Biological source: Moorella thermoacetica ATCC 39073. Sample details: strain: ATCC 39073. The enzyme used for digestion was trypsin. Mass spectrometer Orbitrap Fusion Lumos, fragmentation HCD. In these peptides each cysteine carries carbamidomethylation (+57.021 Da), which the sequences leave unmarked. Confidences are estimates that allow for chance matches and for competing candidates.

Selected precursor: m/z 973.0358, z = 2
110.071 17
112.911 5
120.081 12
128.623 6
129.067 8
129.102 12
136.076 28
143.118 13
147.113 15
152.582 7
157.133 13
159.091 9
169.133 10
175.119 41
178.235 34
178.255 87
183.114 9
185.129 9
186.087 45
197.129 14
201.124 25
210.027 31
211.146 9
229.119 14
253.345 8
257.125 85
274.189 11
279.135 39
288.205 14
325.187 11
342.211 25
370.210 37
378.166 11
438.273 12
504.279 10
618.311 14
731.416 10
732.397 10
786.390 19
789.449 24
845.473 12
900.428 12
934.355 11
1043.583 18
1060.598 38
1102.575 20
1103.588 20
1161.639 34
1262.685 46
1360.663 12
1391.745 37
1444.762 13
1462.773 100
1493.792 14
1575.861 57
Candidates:
- GQAIIAETTGTITAITEVR, 0.99
Molecular formula: C83H145N23O30; Monoisotopic mass: 1944.0528 Da; Precursor error: +2.2 ppm; Explained intensity: 54%; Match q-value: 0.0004; Precursor neutral mass: 1944.057 Da; Stretches of unproven order: G1-Q2, G10-I12, T13-I15, T16-E17
What each peak is: 157.133 internal AI-28, 175.119 y1, 185.129 internal AI, 186.087 b2, 201.124 internal EV-28, 229.119 internal EV, 257.125 b3, 274.189 y2, 342.211 a4, 370.210 b4, 504.279 y4, 789.449 y7, 1043.583 y10-17, 1060.598 y10, 1161.639 y11, 1262.685 y12, 1391.745 y13, 1444.762 y14-18, 1462.773 y14, 1575.861 y15